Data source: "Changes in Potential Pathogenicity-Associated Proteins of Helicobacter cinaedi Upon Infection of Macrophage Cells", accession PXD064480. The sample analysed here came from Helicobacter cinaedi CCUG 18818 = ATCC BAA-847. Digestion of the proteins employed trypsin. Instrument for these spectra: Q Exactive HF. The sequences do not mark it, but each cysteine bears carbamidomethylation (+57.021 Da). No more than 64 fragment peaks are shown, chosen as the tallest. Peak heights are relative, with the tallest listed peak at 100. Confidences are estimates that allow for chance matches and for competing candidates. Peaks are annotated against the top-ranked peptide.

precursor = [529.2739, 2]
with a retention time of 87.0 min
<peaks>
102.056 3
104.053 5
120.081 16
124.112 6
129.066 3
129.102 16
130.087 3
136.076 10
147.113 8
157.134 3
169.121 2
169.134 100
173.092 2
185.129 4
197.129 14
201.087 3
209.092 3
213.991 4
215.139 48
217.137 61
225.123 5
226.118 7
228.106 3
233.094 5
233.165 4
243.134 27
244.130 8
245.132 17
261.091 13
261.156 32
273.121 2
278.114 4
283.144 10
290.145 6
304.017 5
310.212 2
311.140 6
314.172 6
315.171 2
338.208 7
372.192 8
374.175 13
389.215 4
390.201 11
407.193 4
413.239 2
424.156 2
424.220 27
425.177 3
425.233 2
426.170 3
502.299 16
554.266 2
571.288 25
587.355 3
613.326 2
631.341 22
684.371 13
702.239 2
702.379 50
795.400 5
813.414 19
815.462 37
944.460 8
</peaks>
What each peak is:
  102.056 imm. E
  104.053 imm. M
  120.081 imm. F
  129.102 y1-H2O
  130.087 y1-NH3
  136.076 imm. Y
  147.113 y1
  217.137 a2
  244.130 y2-NH3
  245.132 b2
  261.156 y2
  372.192 internal EIF-H2O
  374.175 b3
  390.201 internal EIF
  407.193 y3-NH3
  424.220 y3
  554.266 y4-NH3
  571.288 y4
  684.371 y5
  795.400 y6-H2O
  813.414 y6
  944.460 y7
First choice: LMEIFYNK [0.99]
Modifications: none
Elemental formula: C50H76N10O13S
Calculated mass: 1056.5314 Da
Precursor mass error: +1.7 ppm
Explained intensity: 41%
Bonds covered: 7 of 7
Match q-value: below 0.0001
From protein: Group 3 truncated hemoglobin ctb (HCBAA847_1280, A0AAI8MMU9)
Location: 16-23
Protein's organism: Helicobacter cinaedi
Likely interfering peptide: EIIAELVRD [z=2] - b2 243.134, y2 290.145, y3 389.215, y4 502.299, y5 631.341, y6 702.379, y7 815.462